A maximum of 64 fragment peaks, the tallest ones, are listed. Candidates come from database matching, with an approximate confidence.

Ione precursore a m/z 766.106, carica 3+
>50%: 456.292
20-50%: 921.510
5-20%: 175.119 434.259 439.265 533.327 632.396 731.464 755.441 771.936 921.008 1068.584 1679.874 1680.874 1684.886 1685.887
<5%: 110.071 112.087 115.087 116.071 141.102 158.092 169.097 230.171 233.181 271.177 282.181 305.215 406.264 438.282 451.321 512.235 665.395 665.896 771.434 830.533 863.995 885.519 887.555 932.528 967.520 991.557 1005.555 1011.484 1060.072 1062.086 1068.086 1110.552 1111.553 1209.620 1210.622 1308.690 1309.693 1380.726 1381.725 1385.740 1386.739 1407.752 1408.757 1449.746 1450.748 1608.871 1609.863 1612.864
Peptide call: (+304.21)-EVVVVGATNRPDALDPALR
Assignment confidence: 99%
Runners-up: -
Elemental formula: C94[13C]7H171N27[15N]2O31
Calculated mass: 2295.2871 Da
Bonds covered: 10 of 18
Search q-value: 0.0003
Organism: Homo sapiens
Residues whose order the peaks leave open: A7-R10, P11-D12, A13-D15, P16-L18
Explained peaks:
456.292  y4
175.119  y1
921.008  b15^2
632.396  b3
731.464  b4
434.259  b1
755.441  y7
771.936  b12^2 isotope
439.265  y4-NH3
533.327  b2
967.520  y9
169.097  int. PA
771.434  b12^2
271.177  y2-NH3
830.533  b5
158.092  y1-NH3
282.181  int. PAL
1450.748  y14-NH3 isotope
438.282  y4-H2O
665.896  b10^2 isotope
305.215  cleaved tag
112.087  imm(R-NH3)
141.102  int. PA-CO
665.395  b10^2
512.235  int. PDALD
887.555  b6
406.264  a1
1449.746  y14-NH3

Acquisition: The sample under study is from Homo sapiens. Sample details: material: cells. Digestion of the proteins employed trypsin. Peptide fragmentation: HCD.